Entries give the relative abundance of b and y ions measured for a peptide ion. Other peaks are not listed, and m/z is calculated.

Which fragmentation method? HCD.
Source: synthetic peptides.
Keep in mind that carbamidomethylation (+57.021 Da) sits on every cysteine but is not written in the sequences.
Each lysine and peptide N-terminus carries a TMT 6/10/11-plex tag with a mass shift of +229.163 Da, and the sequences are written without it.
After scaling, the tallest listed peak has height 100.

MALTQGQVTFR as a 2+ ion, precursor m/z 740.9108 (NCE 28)
	175.119(59) = y1
	322.187(14) = y2
	361.211(100) = b1
	423.235(14) = y3
	432.248(81) = b2
	522.303(8) = y4
	545.332(69) = b3
	646.380(37) = b4
	650.362(7) = y5
	707.383(35) = y6
	774.438(35) = b5
	831.460(11) = b6
	835.442(26) = y7
	936.490(55) = y8
	959.518(32) = b7
	1049.574(42) = y9
	1058.587(33) = b8
	1120.611(74) = y10
	1159.634(17) = b9
	1306.703(12) = b10

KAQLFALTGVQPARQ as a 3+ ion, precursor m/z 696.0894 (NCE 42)
	147.076(7) = y1
	294.218(8) = b1++
	303.178(4) = y2
	329.736(16) = b2++
	374.215(2) = y3
	393.766(100) = b3++
	450.308(60) = b4++
	471.267(23) = y4
	523.842(63) = b5++
	559.360(48) = b6++
	587.428(8) = b1
	599.326(6) = y5
	615.902(14) = b7++
	658.465(5) = b2
	666.426(5) = b8++
	694.937(7) = b9++
	698.394(4) = y6
	744.471(2) = b10++
	755.416(17) = y7
	786.524(10) = b3
	856.464(19) = y8
	892.545(2) = b13++
	899.608(5) = b4
	969.548(9) = y9
	1040.585(11) = y10
	1046.676(5) = b5
	1117.713(3) = b6
	1187.653(7) = y11
	1230.797(1) = b7
	1300.737(3) = y12
	1428.796(1) = y13
	1499.833(1) = y14

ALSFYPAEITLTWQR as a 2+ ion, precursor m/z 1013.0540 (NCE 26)
	301.207(67) = b1
	414.291(67) = b2
	501.323(33) = b3
	648.392(67) = b4
	811.455(100) = b5
	1214.653(33) = y10

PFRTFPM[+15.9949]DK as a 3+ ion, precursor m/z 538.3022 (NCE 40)
	315.700(22) = b3++
	366.224(15) = b4++
	368.199(12) = y4++
	376.276(100) = y1
	439.758(12) = b5++
	474.291(47) = b2
	488.284(37) = b6++
	491.303(47) = y2
	619.315(3) = b8++
	630.393(3) = b3
	638.338(7) = y3
	731.440(3) = b4
	735.391(8) = y4
	878.509(7) = b5

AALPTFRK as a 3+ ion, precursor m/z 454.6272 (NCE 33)
	266.692(2) = y2++
	301.207(12) = b1
	340.226(7) = y3++
	372.244(37) = b2
	376.276(41) = y1
	439.276(13) = y5++
	485.328(100) = b3
	493.803(14) = b7++
	495.819(6) = y6++
	531.337(22) = y7++
	582.381(5) = b4
	683.429(13) = b5
	830.497(2) = b6
	877.546(8) = y5